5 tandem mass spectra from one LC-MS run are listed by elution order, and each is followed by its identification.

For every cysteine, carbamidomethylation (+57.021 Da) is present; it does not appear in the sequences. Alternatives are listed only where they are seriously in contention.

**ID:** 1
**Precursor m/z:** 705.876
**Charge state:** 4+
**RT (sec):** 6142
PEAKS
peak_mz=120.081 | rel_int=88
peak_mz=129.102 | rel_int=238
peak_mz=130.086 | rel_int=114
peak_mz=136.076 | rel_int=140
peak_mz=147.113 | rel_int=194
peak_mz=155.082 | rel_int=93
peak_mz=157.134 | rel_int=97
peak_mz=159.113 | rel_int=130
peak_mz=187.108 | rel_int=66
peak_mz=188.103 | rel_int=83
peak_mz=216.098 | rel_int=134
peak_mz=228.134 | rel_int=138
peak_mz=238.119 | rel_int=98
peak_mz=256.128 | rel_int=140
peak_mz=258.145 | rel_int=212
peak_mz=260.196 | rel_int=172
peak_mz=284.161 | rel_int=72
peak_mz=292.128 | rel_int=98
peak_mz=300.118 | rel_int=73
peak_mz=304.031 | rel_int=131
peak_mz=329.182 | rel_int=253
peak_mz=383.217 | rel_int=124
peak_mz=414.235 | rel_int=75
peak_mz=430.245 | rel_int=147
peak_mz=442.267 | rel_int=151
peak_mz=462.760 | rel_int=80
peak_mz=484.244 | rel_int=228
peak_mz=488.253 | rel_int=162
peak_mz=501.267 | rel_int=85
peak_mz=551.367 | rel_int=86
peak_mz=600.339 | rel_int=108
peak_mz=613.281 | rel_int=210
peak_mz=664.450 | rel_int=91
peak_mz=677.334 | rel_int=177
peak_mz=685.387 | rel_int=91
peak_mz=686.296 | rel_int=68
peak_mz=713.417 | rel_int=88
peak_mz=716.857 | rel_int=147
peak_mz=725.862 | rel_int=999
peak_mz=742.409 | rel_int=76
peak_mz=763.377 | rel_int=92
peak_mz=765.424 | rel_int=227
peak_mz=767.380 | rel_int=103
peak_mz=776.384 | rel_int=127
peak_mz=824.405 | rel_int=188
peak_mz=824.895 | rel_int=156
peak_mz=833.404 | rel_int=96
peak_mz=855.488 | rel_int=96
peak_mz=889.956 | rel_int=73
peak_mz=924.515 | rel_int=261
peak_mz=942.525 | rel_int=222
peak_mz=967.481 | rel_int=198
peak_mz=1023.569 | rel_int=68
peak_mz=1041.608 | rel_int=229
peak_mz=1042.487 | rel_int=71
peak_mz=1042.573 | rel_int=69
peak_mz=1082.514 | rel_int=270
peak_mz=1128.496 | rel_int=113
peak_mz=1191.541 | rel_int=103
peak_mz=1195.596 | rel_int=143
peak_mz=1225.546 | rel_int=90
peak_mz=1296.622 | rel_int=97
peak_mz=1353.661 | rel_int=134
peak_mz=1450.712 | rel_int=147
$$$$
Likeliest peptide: SGLALKN[Deamidated]GISVLNTPGTIDSDYRGEIK via the M+1 peak
Match confidence: probable, 90%
PTMs: deamidation on N7
Formula: C122H203N33O43
Protein's organism: Helicobacter cinaedi
Order not shown by the fragments: S1-L3, K6-N7, G16-T17, S20-D21, Y22-E25
Annotated peaks:
m/z 129.10: y1-H2O
m/z 130.09: y1-NH3
m/z 136.08: Y immonium
m/z 147.11: y1
m/z 155.08: int. PG
m/z 159.11: int. SV-CO
m/z 187.11: int. SV
m/z 188.10: int. NT-CO
m/z 216.10: int. NT
m/z 228.13: int. LN
m/z 238.12: int. TPG-H2O
m/z 256.13: int. TPG
m/z 258.15: b3
m/z 260.20: y2
m/z 329.18: b4
m/z 383.22: y6^2
m/z 414.24: int. LKN[Deamidated]G
m/z 442.27: b5
m/z 462.76: b10-H2O^2
m/z 484.24: y8^2
m/z 677.33: y12^2
m/z 685.39: b7
m/z 716.86: y13-H2O^2
m/z 725.86: y13^2
m/z 742.41: b8
m/z 765.42: y6
m/z 767.38: y14-H2O^2
m/z 776.38: y14^2
m/z 824.41: y15-H2O^2
m/z 824.90: y15-NH3^2
m/z 833.40: y15^2
m/z 855.49: b9
m/z 889.96: y16^2
m/z 924.52: b10-H2O
m/z 942.53: b10
m/z 967.48: y8
m/z 1023.57: b11-H2O
m/z 1082.51: y9
m/z 1195.60: y10
m/z 1353.66: y12
m/z 1450.71: y13

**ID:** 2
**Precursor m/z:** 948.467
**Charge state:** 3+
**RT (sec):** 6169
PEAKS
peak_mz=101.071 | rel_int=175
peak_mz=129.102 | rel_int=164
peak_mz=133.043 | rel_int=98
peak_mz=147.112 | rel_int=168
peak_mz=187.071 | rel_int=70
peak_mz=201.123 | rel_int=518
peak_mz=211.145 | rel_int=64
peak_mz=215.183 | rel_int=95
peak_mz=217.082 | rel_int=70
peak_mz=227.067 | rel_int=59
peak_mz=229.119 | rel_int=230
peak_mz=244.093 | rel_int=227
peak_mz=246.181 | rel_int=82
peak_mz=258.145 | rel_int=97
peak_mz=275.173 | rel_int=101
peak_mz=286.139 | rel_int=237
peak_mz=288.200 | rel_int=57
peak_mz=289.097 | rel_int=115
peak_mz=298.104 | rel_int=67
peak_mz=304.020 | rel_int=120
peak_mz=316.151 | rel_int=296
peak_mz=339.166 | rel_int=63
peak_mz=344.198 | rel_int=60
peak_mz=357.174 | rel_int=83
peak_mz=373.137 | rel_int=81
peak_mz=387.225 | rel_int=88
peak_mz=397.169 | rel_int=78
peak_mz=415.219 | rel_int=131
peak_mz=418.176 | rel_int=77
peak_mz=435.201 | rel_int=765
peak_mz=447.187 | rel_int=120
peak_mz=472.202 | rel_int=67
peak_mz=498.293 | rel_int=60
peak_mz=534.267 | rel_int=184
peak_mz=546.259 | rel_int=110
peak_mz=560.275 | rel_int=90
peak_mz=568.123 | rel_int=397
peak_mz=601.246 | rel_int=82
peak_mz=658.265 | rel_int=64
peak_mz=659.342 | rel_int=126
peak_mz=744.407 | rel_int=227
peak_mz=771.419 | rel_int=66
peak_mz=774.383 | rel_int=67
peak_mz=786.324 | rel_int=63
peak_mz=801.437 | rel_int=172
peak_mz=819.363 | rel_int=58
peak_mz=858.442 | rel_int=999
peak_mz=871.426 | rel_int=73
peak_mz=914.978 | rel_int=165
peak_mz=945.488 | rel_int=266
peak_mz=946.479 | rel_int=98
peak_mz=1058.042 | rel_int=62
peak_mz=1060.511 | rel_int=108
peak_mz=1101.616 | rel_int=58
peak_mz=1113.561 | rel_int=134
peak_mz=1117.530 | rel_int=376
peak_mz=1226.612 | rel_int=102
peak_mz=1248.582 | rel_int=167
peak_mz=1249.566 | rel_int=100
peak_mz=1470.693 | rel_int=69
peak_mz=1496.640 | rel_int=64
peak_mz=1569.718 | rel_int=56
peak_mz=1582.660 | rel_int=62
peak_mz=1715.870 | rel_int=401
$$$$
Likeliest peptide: DLQDEQGEVIPATESEKQELLDEVK via the M+1 peak
Match confidence: confident, 99%
PTMs: none
Formula: C120H196N30O49
Protein's organism: Helicobacter cinaedi
Order not shown by the fragments: D1-L2, Q6-G7, E8-V9, P11-A12, T13-E14, S15-E16, K17-E23
Annotated peaks:
m/z 101.07: Q immonium
m/z 129.10: y1-H2O
m/z 147.11: y1
m/z 201.12: a2
m/z 229.12: b2
m/z 246.18: y2
m/z 286.14: int. GEV
m/z 339.17: b3-H2O
m/z 357.17: b3
m/z 373.14: int. QDE
m/z 472.20: b4
m/z 601.25: b5
m/z 659.34: y11^2
m/z 774.38: y13^2
m/z 786.32: b7
m/z 858.44: y15^2
m/z 914.98: y16^2
m/z 1101.62: y9
m/z 1715.87: y15

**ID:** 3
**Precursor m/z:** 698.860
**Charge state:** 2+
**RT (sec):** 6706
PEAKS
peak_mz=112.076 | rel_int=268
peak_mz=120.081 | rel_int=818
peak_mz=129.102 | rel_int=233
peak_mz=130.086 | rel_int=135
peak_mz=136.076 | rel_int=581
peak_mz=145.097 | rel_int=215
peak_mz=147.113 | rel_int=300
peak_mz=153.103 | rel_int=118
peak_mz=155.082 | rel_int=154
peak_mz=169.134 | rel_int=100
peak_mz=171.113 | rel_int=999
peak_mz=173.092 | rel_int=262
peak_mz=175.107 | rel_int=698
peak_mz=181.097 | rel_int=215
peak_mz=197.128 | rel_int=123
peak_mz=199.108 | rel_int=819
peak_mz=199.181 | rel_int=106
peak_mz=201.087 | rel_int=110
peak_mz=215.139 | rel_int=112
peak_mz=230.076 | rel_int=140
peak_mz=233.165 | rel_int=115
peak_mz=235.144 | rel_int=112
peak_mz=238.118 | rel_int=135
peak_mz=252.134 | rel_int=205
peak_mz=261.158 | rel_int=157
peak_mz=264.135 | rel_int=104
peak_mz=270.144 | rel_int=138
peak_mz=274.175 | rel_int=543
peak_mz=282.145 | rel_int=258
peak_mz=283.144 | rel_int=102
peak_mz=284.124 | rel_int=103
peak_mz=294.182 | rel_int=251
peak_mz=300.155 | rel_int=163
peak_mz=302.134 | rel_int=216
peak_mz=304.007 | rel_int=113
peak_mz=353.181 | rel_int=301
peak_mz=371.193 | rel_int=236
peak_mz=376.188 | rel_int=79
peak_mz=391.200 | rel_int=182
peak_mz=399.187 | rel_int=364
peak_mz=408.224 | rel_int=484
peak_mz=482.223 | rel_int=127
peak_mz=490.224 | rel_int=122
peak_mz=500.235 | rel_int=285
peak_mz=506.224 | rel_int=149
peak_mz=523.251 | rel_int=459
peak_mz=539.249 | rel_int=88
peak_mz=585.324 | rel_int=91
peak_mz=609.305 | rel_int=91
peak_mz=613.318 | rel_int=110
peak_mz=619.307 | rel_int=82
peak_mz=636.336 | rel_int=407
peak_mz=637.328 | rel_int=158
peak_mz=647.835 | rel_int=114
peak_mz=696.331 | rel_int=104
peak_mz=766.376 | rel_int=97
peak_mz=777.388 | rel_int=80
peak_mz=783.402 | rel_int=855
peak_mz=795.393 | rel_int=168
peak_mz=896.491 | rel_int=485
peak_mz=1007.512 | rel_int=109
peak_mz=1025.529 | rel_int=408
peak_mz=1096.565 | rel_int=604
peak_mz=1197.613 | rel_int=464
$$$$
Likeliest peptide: TPTAEIFLDNFK via the M+1 peak
Match confidence: confident, 99%
PTMs: none
Formula: C65H98N14O20
Order not shown by the fragments: none
Annotated peaks:
m/z 120.08: F immonium
m/z 129.10: y1-H2O
m/z 130.09: y1-NH3
m/z 145.10: int. TA-CO
m/z 147.11: y1
m/z 155.08: int. TA-H2O
m/z 171.11: a2
m/z 173.09: int. TA
m/z 181.10: b2-H2O
m/z 199.11: b2
m/z 201.09: int. AE
m/z 230.08: int. DN
m/z 233.17: int. IF-CO
m/z 252.13: int. PTA-H2O
m/z 261.16: int. IF
m/z 270.14: int. PTA
m/z 282.15: b3-H2O
m/z 284.12: int. TAE-H2O
m/z 294.18: y2
m/z 300.16: b3
m/z 302.13: int. TAE
m/z 353.18: b4-H2O
m/z 371.19: b4
m/z 376.19: int. FLD
m/z 391.20: y3-NH3
m/z 399.19: int. PTAE
m/z 408.22: y3
m/z 482.22: b5-H2O
m/z 500.24: b5
m/z 506.22: y4-NH3
m/z 523.25: y4
m/z 585.32: a6
m/z 613.32: b6
m/z 619.31: y5-NH3
m/z 636.34: y5
m/z 647.84: y11^2
m/z 766.38: y6-NH3
m/z 783.40: y6
m/z 896.49: y7
m/z 1007.51: y8-H2O
m/z 1025.53: y8
m/z 1096.57: y9
m/z 1197.61: y10

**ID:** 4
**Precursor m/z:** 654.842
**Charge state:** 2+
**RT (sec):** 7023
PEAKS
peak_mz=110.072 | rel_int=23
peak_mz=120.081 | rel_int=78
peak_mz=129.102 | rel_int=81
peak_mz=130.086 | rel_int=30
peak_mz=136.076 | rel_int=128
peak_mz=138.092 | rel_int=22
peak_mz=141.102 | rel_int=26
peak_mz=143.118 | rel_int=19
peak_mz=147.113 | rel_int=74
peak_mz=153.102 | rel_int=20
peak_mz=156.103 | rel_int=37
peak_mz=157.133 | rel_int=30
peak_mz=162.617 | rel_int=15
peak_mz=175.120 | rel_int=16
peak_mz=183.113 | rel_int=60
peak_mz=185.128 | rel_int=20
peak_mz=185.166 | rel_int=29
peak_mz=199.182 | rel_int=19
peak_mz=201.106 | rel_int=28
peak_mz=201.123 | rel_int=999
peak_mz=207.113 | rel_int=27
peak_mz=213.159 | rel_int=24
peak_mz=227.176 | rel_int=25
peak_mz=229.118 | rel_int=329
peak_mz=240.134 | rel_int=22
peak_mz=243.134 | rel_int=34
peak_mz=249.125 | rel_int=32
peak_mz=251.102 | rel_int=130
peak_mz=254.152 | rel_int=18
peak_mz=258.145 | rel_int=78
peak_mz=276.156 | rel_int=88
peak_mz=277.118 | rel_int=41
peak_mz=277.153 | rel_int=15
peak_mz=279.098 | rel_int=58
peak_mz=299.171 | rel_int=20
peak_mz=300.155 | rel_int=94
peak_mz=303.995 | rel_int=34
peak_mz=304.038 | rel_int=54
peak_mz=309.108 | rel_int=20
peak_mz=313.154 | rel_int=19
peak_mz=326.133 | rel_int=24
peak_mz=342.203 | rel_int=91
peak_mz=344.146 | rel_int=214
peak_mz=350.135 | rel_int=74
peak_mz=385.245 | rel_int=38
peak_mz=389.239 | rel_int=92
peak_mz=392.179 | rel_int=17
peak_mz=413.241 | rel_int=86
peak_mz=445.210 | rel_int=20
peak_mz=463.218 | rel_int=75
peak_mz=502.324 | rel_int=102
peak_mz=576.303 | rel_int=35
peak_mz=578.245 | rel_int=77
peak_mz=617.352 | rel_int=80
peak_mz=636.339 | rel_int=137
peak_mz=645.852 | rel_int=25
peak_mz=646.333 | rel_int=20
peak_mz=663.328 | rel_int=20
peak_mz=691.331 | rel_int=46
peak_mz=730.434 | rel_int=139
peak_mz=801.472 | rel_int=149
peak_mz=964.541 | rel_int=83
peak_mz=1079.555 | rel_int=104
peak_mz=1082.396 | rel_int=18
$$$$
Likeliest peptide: DLDYALDLIEK via the M+1 peak
Match confidence: confident, 99%
PTMs: none
Formula: C59H94N12O21
Protein's organism: Helicobacter cinaedi
Order not shown by the fragments: D1-L2
Annotated peaks:
m/z 129.10: y1-H2O
m/z 130.09: y1-NH3
m/z 136.08: Y immonium
m/z 147.11: y1
m/z 157.13: int. AL-CO
m/z 185.13: int. AL
m/z 199.18: int. LI-CO
m/z 201.12: a2
m/z 227.18: int. LI
m/z 229.12: b2
m/z 243.13: int. IE
m/z 251.10: int. DY-CO
m/z 258.15: y2-H2O
m/z 276.16: y2
m/z 279.10: int. DY
m/z 300.16: int. ALD
m/z 326.13: b3-H2O
m/z 342.20: int. LDL
m/z 344.15: b3
m/z 350.14: int. DYA
m/z 389.24: y3
m/z 392.18: int. LDY
m/z 413.24: int. ALDL
m/z 463.22: int. LDYA
m/z 502.32: y4
m/z 578.25: b5
m/z 617.35: y5
m/z 691.33: b6
m/z 730.43: y6
m/z 801.47: y7
m/z 964.54: y8
m/z 1079.56: y9

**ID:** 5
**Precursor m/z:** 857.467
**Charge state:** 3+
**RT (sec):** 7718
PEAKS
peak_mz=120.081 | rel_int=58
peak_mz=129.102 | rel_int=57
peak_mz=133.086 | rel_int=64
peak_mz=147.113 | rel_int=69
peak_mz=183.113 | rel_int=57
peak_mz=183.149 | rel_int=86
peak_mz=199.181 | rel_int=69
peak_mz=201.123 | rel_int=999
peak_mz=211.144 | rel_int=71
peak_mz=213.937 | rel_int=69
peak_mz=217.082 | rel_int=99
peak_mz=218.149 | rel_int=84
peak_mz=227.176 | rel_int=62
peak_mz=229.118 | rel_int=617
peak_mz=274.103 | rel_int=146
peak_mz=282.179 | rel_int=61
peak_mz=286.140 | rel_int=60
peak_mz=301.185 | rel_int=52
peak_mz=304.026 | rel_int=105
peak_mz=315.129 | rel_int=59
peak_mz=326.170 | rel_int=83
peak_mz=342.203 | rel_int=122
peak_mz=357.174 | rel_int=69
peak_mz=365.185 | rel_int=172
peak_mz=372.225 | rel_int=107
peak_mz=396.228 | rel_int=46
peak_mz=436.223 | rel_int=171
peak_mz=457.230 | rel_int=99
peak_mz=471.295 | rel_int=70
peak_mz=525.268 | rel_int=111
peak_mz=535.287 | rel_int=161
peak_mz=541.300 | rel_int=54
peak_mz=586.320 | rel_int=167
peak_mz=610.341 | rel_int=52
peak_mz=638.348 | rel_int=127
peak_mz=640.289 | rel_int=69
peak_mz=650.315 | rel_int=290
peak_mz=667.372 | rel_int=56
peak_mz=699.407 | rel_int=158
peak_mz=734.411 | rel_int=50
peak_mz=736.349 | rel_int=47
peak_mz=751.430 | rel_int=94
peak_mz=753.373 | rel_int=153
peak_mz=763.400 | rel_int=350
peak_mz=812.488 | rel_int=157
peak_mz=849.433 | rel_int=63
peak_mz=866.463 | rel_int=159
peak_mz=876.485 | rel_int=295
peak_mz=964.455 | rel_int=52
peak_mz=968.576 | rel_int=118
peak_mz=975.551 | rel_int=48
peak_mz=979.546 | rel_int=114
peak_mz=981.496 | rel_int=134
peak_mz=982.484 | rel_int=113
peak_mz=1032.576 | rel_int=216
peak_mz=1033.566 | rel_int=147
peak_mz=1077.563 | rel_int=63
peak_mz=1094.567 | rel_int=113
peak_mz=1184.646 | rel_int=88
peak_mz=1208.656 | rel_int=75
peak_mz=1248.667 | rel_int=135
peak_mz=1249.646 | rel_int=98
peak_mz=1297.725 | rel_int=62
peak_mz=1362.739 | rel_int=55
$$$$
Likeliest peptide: DIIDPIANEILLSEGVLIDVAM[Oxidation]AK via the M+2 peak
Match confidence: confident, 98%
PTMs: oxidation on M22
Formula: C114H194N26O38S
Protein's organism: Helicobacter cinaedi
Order not shown by the fragments: D1-I2, P5-I6, A7-E9, S13-E14
Annotated peaks:
m/z 129.10: y1-H2O
m/z 147.11: y1
m/z 183.15: int. PI-CO
m/z 199.18: int. II-CO
m/z 201.12: a2
m/z 211.14: int. PI
m/z 217.08: int. SE
m/z 218.15: y2
m/z 227.18: int. II
m/z 229.12: b2
m/z 274.10: int. SEG
m/z 282.18: int. PIA
m/z 286.14: int. EGV
m/z 301.19: y3-CH4SO
m/z 315.13: int. ANE
m/z 326.17: int. IDP
m/z 342.20: b3
m/z 357.17: int. NEI
m/z 365.19: y3
m/z 372.23: y4-CH4SO
m/z 436.22: y4
m/z 457.23: b4
m/z 471.30: y5-CH4SO
m/z 525.27: int. PIANE
m/z 535.29: y5
m/z 586.32: y6-CH4SO
m/z 638.35: int. PIANEI
m/z 650.32: y6
m/z 667.37: b6
m/z 699.41: y7-CH4SO
m/z 763.40: y7
m/z 812.49: y8-CH4SO
m/z 876.49: y8
m/z 964.46: b9-NH3
m/z 968.58: y10-CH4SO
m/z 975.55: y9
m/z 981.50: b9
m/z 1032.58: y10
m/z 1094.57: b10
m/z 1184.65: y12-CH4SO
m/z 1248.67: y12

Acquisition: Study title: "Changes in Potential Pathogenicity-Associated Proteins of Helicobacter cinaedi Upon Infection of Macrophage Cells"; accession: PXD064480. The sample analysed here came from Helicobacter cinaedi CCUG 18818 = ATCC BAA-847. Experimental condition: strain: ATCC BAA-847. Digestion of the proteins employed trypsin. For these measurements the instrument was Q Exactive HF.